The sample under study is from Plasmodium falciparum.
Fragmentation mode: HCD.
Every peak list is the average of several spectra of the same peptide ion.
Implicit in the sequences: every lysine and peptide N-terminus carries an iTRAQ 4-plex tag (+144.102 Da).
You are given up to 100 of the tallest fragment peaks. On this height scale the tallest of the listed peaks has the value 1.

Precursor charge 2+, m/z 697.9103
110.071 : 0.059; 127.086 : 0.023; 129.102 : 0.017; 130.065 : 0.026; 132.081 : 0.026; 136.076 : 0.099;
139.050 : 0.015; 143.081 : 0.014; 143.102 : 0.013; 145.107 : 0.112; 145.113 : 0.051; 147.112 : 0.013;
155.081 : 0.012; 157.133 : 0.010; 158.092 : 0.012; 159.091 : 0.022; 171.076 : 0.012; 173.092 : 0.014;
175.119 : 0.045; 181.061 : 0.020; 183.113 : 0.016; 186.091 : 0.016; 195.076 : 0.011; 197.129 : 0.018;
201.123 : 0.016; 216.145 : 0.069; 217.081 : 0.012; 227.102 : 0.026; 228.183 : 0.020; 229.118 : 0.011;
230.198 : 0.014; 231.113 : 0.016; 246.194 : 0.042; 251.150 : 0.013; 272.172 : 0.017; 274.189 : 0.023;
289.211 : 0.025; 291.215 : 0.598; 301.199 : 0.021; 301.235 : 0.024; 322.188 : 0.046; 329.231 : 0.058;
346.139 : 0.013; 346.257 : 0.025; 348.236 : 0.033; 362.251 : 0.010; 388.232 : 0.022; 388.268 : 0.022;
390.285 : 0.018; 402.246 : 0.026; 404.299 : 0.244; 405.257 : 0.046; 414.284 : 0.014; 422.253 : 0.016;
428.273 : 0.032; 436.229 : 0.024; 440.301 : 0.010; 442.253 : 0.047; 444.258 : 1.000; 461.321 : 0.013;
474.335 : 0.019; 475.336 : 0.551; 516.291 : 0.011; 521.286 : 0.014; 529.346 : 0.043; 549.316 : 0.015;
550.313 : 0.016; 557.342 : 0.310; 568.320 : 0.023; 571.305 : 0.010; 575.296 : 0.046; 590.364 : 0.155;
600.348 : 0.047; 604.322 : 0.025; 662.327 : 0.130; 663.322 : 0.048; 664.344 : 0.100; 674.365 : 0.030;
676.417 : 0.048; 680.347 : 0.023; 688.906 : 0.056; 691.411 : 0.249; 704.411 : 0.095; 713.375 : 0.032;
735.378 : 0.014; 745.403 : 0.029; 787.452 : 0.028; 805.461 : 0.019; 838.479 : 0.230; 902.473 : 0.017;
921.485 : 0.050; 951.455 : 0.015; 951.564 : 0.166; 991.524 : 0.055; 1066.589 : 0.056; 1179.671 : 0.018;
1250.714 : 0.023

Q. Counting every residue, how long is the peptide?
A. Number of residues: 10.

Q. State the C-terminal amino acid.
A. Lysine, symbol K.

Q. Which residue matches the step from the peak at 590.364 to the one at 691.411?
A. The gap comes to 101.047. The residue that fits is threonine (T), residue mass 101.048.

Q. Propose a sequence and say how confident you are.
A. AIDLFTDAIK (secure)

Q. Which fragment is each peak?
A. whole tag at 145.11, ID-CO internal at 201.12, b_1 at 216.15, TD internal at 217.08, ID internal at 229.12, y_1-NH3 at 274.19, y_1 at 291.22, a_2 at 301.24, b_2 at 329.23, y_2 at 404.30, b_3 at 444.26, y_3 at 475.34, a_4 at 529.35, b_4 at 557.34, y_4 at 590.36, a_5 at 676.42, p-H2O²⁺ at 688.91, y_5 at 691.41, b_5 at 704.41, b_6-H2O at 787.45, b_6 at 805.46, y_6 at 838.48, b_7-H2O at 902.47, y_7 at 951.56, b_8 at 991.52, y_8 at 1066.59, y_9 at 1179.67